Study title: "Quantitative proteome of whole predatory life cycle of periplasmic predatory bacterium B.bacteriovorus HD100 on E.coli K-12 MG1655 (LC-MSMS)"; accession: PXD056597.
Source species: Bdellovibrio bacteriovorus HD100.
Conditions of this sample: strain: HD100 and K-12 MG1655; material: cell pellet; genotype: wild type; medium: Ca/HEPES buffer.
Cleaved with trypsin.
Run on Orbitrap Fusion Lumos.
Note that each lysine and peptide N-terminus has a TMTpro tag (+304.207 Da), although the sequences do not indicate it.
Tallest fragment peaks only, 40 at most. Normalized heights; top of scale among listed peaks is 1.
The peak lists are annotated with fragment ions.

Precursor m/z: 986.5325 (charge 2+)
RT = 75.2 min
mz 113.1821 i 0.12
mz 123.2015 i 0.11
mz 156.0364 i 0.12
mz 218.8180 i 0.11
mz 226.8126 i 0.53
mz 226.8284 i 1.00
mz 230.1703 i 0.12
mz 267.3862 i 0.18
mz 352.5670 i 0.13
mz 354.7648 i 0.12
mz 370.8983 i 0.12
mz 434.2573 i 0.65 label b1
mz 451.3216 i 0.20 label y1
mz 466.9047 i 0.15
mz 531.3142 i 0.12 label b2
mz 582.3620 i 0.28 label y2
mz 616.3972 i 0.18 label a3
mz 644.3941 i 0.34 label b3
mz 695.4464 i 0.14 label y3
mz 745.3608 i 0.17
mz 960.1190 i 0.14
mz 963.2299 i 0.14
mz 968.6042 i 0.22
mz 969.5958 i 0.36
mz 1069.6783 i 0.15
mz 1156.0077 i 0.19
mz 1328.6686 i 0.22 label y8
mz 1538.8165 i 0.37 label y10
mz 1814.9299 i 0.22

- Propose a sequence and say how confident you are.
  EPLPDEYELMK
P(correct): 99%

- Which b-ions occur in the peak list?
  b1, b2 and b3.

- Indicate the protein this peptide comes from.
  Alanine dehydrogenase (alaDH, Q6MKC3), residues 76 to 86.